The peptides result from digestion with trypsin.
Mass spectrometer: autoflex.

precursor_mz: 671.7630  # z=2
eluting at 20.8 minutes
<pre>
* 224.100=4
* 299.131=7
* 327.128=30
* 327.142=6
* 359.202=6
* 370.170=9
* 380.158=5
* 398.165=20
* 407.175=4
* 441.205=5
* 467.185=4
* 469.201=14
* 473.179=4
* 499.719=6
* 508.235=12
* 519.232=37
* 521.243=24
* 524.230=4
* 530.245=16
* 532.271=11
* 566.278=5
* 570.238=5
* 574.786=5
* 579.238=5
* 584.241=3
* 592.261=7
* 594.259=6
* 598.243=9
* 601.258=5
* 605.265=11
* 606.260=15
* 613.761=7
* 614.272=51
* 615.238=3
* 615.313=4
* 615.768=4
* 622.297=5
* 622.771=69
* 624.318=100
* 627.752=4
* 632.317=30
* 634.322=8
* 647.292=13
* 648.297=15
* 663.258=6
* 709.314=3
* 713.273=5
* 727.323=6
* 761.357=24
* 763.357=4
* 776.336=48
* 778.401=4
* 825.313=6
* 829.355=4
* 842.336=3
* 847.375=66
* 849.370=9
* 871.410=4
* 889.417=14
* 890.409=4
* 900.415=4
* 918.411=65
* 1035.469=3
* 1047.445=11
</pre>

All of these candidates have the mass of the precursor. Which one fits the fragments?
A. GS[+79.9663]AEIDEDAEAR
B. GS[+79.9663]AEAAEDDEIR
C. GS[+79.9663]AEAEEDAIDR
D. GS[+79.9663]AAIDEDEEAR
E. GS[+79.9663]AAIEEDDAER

B, GS[+79.9663]AEAAEDDEIR.

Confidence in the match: firm, 99%
Interpreted peaks: 622.77 [precursor-H3PO4++]; 847.38 [y7]; 918.41 [y8]; 776.34 [y6]; 327.13 [b4-H3PO4]; 398.17 [b5-H3PO4]; 469.20 [b6-H3PO4]; 647.29 [y5]; 532.27 [y4]; 1047.45 [y9]; 598.24 [b7-H3PO4]; 594.26 [y11-H3PO4++]; 713.27 [b8-H3PO4]; 380.16 [y6-NH3++]; 524.23 [y9++]; 829.36 [y7-H2O]